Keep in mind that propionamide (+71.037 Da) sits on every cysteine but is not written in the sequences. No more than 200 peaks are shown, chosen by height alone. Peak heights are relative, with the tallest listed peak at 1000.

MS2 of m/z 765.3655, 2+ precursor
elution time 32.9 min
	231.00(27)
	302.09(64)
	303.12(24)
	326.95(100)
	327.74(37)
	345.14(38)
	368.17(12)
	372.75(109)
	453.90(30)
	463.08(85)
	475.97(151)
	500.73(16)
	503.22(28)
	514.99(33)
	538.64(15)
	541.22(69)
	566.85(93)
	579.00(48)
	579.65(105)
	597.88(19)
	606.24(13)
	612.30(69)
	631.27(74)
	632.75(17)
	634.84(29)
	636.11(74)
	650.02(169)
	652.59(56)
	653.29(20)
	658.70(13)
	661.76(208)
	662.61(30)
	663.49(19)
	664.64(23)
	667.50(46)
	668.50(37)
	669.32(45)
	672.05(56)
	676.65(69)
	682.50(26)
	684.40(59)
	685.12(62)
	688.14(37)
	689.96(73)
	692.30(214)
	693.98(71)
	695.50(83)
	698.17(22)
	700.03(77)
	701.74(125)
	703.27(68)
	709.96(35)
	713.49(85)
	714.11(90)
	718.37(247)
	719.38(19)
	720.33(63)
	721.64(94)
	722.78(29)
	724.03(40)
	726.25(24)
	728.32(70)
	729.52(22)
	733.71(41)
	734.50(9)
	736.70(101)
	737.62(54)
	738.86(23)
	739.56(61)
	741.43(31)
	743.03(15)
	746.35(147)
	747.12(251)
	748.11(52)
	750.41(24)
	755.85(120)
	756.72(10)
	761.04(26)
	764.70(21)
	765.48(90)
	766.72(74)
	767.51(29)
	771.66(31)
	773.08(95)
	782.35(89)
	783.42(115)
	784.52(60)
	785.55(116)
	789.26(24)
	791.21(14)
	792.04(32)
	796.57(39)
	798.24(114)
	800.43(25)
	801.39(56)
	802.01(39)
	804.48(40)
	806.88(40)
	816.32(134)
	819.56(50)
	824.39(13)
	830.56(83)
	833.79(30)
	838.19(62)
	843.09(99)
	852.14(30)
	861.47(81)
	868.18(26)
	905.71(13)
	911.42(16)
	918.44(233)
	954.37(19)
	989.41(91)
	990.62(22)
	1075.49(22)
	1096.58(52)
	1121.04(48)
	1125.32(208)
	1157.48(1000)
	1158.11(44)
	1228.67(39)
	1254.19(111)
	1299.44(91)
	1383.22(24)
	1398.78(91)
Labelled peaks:
- 1157.48: y13
- 918.44: y10
- 1125.32: b14
- 650.02: y15^2
- 475.97: y4
- 1254.19: b15
- 372.75: b4
- 843.09: y9-18
- 1299.44: y15
- 989.41: y11
- 541.22: b6
- 612.30: b7
- 302.09: b3
- 669.32: b8
- 231.00: b2
- 868.18: b11
- 726.25: b9
Possible peptides:
1. MVAAPAAGGAADAAEEK (0.99)
PTMs: none | Explained intensity: 30% | Backbone bonds with an ion: 11 of 16

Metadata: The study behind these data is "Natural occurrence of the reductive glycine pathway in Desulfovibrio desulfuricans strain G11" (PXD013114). The sample material stems from Desulfovibrio falkowii. Cell pellets sonicated; 10 µg protein on C18 Empore stage-tip, DTT reduction, alkylation, on-tip trypsin digestion; nanoLC (Magic C18AQ) with LTQ-Orbitrap XL, label-free. The sample: strain: G11 (DSM 7057); material: cells; medium: heterotrophic (acetate/H2/CO2/sulphate); time: late exponential phase. The proteins had been digested by trypsin. Precursor fragmentation: CID. Low-resolution MS/MS; allow 0.5 m/z on fragment masses.